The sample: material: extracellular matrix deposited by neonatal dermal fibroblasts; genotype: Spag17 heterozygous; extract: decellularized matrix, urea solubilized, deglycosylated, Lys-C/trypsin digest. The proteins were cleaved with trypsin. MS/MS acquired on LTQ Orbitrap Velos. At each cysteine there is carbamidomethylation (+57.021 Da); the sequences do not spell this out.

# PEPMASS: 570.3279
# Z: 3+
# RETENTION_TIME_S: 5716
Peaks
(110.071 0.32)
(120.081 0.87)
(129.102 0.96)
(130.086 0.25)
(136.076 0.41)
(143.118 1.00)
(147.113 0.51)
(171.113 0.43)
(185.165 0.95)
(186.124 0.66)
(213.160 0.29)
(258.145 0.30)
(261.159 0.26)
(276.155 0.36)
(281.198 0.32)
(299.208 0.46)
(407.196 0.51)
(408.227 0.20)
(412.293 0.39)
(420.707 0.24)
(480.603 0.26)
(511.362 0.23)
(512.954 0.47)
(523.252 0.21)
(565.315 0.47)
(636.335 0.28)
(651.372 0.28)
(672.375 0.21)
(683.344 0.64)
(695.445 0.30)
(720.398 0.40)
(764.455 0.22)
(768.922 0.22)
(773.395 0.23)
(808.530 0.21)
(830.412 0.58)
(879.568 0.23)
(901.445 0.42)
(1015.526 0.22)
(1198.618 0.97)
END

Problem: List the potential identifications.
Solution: VLGKLPSLAFLYMEK
Certainty: confident

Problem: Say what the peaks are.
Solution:
ion	m/z
y1	147.11
y2	276.16
y3	407.20
y5	683.34
y6	830.41
y7	901.45
y10	1198.62
y12(2+)	720.40
y12(3+)	480.60
b2	213.16
b5	511.36
b7	695.45
b8	808.53
b9	879.57
y1-18	129.10
y1-17	130.09
y2-18	258.15
a2	185.17
GK internal	186.12
FL internal	261.16
LGK internal	299.21
LGKL internal	412.29
F immonium	120.08
Y immonium	136.08
Probable second peptide in the scan: GLPPTLLELHLDFNK, charge 3, m/z 569.65; its peaks: b2 171.11, y3 408.23, y4 523.25, y5 636.34, y6 773.40, y8 1015.53